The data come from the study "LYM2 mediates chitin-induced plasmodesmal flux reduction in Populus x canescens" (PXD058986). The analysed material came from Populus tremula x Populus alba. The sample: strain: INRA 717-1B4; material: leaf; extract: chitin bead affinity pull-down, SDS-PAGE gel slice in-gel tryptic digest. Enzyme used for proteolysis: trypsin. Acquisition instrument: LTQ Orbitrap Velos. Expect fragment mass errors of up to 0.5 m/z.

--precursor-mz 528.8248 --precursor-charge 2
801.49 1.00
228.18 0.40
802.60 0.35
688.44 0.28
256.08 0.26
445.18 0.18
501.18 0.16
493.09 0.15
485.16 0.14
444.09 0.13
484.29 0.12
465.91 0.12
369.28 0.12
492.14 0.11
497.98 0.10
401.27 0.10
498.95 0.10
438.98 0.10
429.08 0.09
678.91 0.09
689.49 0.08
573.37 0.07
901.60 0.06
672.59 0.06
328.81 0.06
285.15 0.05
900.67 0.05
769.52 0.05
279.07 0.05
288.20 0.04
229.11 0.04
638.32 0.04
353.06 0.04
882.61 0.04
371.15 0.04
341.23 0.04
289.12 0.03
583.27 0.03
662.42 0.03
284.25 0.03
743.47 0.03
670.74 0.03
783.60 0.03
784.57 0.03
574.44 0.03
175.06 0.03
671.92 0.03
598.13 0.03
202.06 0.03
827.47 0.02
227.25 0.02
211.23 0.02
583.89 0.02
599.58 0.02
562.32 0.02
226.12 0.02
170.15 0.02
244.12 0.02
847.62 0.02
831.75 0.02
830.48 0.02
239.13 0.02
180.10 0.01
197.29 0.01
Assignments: 175.06: y1, 288.20: y2, 401.27: y3, 573.37: y5, 688.44: y6, 801.49: y7, 900.67: y8, 256.08: b2, 369.28: b3, 484.29: b4, 769.52: b7, 638.32: b6-H2O, 228.18: a2, 341.23: a3, 574.44: y5 M+1, 689.49: y6 M+1, 802.60: y7 M+1
Peptide call: [Carbamidomethyl]-VVLDTALIR - good, 85%
Modifications: carbamidomethylation on the N-terminus
Chemical formula: C47H85N13O14
Precursor error: +1.1 ppm
Intensity explained: 55%
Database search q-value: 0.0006
Neutral mass: 1055.635 Da
Order not shown by the fragments: T5-A6